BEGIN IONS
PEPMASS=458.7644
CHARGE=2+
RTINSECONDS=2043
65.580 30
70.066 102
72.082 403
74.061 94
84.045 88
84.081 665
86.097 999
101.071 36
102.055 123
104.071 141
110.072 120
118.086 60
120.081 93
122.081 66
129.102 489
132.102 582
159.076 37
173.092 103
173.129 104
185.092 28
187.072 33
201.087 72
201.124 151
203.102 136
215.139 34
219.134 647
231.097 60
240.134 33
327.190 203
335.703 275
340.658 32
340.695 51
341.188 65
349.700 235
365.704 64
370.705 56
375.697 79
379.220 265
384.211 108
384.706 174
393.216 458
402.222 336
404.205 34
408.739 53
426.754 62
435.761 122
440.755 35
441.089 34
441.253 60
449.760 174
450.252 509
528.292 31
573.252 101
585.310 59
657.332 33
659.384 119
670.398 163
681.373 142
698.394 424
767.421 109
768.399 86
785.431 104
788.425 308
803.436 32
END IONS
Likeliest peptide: KERNGLSL - high
Formula: C38H69N13O13
Calculated mass: 915.5138 Da
Precursor error: +0.5 ppm
Intensity explained: 62%
Backbone bonds with an ion: 6 of 7
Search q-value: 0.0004
Taxon: Homo sapiens
Neutral mass: 915.514 Da
Residues whose order the peaks leave open: R3-N4
Interpreted peaks: imm E-H2O 84.05, imm K-NH3 84.08, imm L/I 86.10, imm E 102.06, y(1) 132.10, y(2)-H2O 201.12, y(2) 219.13, b(2)-H2O 240.13, b(6)-H2O 2+ 340.70, b(6)-NH3 2+ 341.19, b(6) 2+ 349.70, b(7)-H2O 2+ 384.21, b(7)-NH3 2+ 384.71, b(7) 2+ 393.22, precursor-H2O 2+ 449.76, precursor-NH3 2+ 450.25, b(4) 528.29, b(5) 585.31, y(6) 659.38, a(6) 670.40, b(6)-NH3 681.37, b(6) 698.39, b(7)-H2O 767.42, b(7)-NH3 768.40, b(7) 785.43, y(7) 788.43

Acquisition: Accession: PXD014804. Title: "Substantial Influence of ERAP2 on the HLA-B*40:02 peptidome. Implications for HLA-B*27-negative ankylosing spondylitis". Organism of origin: Homo sapiens. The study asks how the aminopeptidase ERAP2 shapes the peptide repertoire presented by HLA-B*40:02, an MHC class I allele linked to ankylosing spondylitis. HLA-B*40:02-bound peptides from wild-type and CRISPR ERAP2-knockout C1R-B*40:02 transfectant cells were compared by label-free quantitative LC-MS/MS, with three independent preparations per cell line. Conditions of this sample: strain: HMy2.C1R transfected with HLA-B*40:02; material: B lymphoblastoid cells; extract: HLA class I-bound peptides (W6/32 immunoaffinity, acid elution). Measurement was carried out with no protease digestion. Precursors were fragmented using HCD; instrument: Q Exactive.